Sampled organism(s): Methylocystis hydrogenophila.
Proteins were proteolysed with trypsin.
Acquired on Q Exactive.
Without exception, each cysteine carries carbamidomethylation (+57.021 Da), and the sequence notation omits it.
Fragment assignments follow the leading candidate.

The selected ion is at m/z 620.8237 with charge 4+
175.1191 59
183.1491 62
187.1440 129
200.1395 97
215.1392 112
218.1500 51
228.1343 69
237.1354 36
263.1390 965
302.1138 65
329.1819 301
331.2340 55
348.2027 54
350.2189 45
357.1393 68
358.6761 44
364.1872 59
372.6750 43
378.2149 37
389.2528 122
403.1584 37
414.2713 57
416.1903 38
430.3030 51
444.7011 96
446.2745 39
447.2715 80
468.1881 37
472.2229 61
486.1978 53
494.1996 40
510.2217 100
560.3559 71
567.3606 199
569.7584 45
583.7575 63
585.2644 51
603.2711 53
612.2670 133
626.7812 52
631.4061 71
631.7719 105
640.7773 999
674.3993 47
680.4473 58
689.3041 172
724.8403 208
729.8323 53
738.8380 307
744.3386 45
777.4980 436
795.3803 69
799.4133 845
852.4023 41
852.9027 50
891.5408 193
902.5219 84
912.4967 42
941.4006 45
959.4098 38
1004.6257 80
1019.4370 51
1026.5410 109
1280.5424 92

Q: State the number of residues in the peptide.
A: It contains 24 residues.

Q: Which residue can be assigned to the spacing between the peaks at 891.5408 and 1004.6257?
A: Observed 113.0849, residue mass 113.0841, matched to leucine or isoleucine (L/I).

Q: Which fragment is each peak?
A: 218.15: y2 +AK, 331.23: y3 +L, 430.30: y4 +V, 567.36: y5 +H, 680.45: y6 +I, 777.50: y7 +P, 389.25: y7(2+), 891.54: y8 +N, 446.27: y8(2+), 1004.63: y9 +L, 494.20: b5, 744.34: b7 +LH, 372.68: b7(2+), 416.19: b8(2+) +S, 444.70: b9(2+) +G, 1019.44: b10 +M, 510.22: b10(2+), 583.76: b11(2+) +F, 612.27: b12(2+) +G, 1280.54: b13 +G, 640.78: b13(2+), 689.30: b14(2+) +P, 738.84: b15(2+) +V, 795.38: b16(2+) +L, 852.40: b17(2+) +N, 200.14: y2-H2O, 631.77: b13-H2O(2+), 729.83: b15-H2O(2+), 228.13: int(LN), 237.14: int(HV), 348.20: int(PIH), 350.22: int(IHV), 447.27: int(PIHV), 560.36: int(PIHVL), 852.90: b17(2+)+i

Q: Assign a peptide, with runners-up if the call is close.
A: GPSHDLHSGMFGGPVLNPIHVLAK (confidence 99%)

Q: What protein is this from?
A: M20/M25/M40 family metallo-hydrolase (EHO51_14385, A0A3G8M9M6, Methylocystis rosea), residues 214 to 237 (not unique: other genes encoding it, 1).

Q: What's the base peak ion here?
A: That peak, m/z 640.7773, is b13(2+): the first 13 residues (GPSHDLHSGMFGG), charge 2+.